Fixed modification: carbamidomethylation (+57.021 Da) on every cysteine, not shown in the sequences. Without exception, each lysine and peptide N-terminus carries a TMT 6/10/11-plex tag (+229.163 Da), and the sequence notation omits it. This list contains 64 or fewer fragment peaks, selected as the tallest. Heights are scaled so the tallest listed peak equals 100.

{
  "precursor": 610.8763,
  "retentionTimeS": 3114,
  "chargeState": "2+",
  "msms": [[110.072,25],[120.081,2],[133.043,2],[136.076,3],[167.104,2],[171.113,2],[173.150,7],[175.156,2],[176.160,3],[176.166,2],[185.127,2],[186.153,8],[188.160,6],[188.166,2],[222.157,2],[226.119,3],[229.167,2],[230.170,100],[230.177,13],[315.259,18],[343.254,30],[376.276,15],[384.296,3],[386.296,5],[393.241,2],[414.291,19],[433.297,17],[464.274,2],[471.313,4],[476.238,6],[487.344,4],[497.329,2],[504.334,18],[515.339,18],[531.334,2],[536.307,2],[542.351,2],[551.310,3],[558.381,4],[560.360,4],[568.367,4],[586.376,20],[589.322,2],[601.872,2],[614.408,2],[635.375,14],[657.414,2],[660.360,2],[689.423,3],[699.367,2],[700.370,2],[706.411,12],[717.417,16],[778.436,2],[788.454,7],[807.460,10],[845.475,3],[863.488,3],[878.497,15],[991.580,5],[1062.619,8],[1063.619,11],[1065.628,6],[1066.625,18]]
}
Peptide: LATAMAGK [99%]
Intensity explained: 66%
Bond coverage: 7 of 7
Protein match: Protein SDA1 homolog (SDAD1, Q9NVU7)
Observed mass: 1219.738 Da
Ions assigned:
mz,ion
230.170,intact tag
315.259,a1
343.254,b1
376.276,y1
386.296,a2
414.291,b2
433.297,y2
487.344,a3
497.329,b3-H2O
504.334,y3
515.339,b3
558.381,a4
568.367,b4-H2O
586.376,b4
601.872,precursor-H2O²⁺
635.375,y4
689.423,a5
706.411,y5
717.417,b5
788.454,b6
807.460,y6
845.475,b7
878.497,y7

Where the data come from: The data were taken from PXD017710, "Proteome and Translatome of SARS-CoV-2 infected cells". Organism of origin: Homo sapiens. Sample conditions: run type: fraction series; material: cells; fraction: 7. Enzyme used for proteolysis: trypsin. Acquisition details: instrument Q Exactive HF, fragmentation HCD.